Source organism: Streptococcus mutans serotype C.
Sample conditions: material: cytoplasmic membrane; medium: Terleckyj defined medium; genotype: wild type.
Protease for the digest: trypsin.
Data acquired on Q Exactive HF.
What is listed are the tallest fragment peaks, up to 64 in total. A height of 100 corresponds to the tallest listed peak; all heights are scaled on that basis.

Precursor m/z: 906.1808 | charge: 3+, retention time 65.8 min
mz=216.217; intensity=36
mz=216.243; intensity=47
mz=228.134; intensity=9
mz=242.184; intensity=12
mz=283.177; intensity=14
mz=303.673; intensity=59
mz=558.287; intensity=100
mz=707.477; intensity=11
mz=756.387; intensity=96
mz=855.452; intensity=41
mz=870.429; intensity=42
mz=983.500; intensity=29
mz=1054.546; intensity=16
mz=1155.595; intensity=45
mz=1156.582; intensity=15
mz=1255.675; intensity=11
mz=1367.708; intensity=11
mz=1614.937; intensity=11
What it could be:
1) IKAVEENAPGKLVLVTAINPTPAGEGK | probable
Error: +1.3 ppm
Explained intensity: 67%
Taxon: Streptococcus mutans
Order not shown by the fragments: I1-K2, A3-A8, P9-V15, P20-T21, P22-K27
Fragment assignments:
  558.287 y6
  756.387 y8
  870.429 y9
  983.500 y10
  1054.546 y11
  1155.595 y12
  242.184 b2
  855.452 b8
  228.134 int IN
  283.177 int PGK